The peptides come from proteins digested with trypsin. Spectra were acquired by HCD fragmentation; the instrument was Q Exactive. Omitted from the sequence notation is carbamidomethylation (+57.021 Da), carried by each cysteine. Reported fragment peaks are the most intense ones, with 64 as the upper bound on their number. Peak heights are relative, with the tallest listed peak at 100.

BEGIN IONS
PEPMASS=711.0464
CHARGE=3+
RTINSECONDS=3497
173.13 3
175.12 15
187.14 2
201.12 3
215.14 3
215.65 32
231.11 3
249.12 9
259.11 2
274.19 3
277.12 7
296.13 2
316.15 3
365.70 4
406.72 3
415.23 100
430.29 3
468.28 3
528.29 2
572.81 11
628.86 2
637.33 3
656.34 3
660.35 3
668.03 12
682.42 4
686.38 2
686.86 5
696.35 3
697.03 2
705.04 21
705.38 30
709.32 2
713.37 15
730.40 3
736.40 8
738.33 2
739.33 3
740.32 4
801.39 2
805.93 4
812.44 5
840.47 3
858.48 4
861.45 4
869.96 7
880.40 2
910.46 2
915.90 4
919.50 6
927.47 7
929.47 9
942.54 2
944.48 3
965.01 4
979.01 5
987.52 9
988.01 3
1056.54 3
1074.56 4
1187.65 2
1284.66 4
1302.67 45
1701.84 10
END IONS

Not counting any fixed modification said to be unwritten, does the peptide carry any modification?
No.

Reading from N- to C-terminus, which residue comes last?
Arginine [R].

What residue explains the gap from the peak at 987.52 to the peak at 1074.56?
The separation is 87.04, consistent with serine (S) at residue mass 87.03.

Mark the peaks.
ion	m/z
y1	175.12
y2	274.19
y3	430.29
y3²⁺	215.65
y6	730.40
y6²⁺	365.70
y7²⁺	415.23
y8	944.48
y10²⁺	572.81
y11²⁺	637.33
y12²⁺	686.86
y13²⁺	736.40
y17³⁺	668.03
b2	277.12
b5	660.35
b7	858.48
b8	987.52
b9	1074.56
b11	1302.67
b15	1701.84
b16²⁺	929.47
b17²⁺	979.01
y4-NH3	528.29
y5-NH3	656.34
y6-NH3	713.37
y7-NH3	812.44
y7-NH3²⁺	406.72
y8-NH3	927.47
y14-NH3²⁺	805.93
y15-NH3²⁺	869.96
y16-NH3²⁺	919.50
b2-H2O	259.11
b7-H2O	840.47
b9-H2O	1056.54
b11-H2O	1284.66
a2	249.12
precursor-H2O³⁺	705.04
precursor-NH3³⁺	705.38
int SL-CO	173.13
int SL	201.12
int VES	316.15

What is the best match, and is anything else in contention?
EFVQRVVESLDVGQDRVR, probability 99%